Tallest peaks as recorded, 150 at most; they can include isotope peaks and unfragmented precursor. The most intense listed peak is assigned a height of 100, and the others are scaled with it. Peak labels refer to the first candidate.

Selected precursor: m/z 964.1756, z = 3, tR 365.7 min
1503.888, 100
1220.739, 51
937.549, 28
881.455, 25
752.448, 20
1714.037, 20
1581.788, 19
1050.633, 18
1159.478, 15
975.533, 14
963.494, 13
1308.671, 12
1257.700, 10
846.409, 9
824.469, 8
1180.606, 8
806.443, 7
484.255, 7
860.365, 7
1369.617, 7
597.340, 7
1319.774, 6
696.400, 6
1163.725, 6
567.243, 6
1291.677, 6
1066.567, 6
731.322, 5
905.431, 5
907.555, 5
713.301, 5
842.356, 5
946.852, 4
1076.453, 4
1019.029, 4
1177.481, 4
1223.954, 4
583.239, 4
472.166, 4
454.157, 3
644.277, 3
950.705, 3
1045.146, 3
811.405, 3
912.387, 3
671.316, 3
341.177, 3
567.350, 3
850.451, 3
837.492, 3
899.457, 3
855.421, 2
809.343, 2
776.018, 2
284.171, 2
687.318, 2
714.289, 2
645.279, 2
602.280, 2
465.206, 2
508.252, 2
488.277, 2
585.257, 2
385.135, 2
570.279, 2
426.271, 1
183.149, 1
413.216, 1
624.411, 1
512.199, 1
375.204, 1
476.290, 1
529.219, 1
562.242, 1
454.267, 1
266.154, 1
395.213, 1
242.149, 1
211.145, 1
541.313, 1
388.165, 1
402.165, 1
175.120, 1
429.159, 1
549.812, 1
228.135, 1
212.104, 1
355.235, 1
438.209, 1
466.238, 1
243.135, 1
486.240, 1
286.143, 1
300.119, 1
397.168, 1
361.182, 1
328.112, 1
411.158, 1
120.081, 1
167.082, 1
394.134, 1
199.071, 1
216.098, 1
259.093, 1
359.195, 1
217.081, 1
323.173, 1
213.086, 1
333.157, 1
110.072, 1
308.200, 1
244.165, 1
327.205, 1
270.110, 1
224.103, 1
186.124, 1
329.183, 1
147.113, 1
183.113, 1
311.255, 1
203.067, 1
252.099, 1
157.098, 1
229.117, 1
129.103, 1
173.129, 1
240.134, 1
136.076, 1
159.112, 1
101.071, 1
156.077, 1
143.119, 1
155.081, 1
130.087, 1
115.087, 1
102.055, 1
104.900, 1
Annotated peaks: a1 101.071; Imm-E 102.055; Imm-H 110.072; y1-H2O 129.103; y1-NH3 130.087; y1 147.113; int(VG) 157.098; int(PL-CO) 183.149; b2-NH3 199.071; int(DS) 203.067; int(PL) 211.145; b2 216.098; int(ES) 217.081; int(QV) 228.135; int(LQ) 242.149; int(LE) 243.135; int(EE) 259.093; b3-NH3 270.110; y2 284.171; int(PLP) 308.200; int(LLQ) 355.235; b4-NH3 385.135; b4 402.165; y3 413.216; int(PSVGL) 454.267; y4-H2O 466.238; b5-NH3 472.166; y4 484.255; int(PSVGLL) 567.350; b6-NH3 585.257; y5 597.340; b6 602.280; y6 696.400; b7-H2O 713.301; b7-NH3 714.289; b7 731.322; y14 2+ 752.448; y7-H2O 806.443; y7 824.469; b8-H2O 842.356; b8 860.365; y8 937.549; y9 1050.633; b10 1076.453; b11-H2O 1159.478; y10 1163.725; b11 1177.481; y11 1220.739; b13-H2O 1369.617; y14 1503.888; y16 1714.037
Possible peptides:
1. QSADSLEESETPLPSVGLLLQVIAEHK (99%)
Mods: none
Formula: C126H208N32O45
Bond coverage: 19 of 26
Order taken from the database: Q1-S2, A3-D4, S5-L6, S9-E10, P12-L13, P14-V16

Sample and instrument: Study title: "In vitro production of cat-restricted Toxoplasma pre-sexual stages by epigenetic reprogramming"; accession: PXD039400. The study covers Homo sapiens and Toxoplasma gondii RH. Sample conditions: strain: RH AP2XII-1 mAID / AP2XI-2 mAID; material: infected human foreskin fibroblast cells; genotype: AP2XII-1 and AP2XI-2 conditional double knockdown (auxin-inducible degron); treatment: indole-3-acetic acid (AP2 depletion); time: 48 h; medium: DMEM with 10% fetal bovine serum. Proteins were proteolysed with trypsin. Tandem mass spectra were obtained on Q Exactive HF.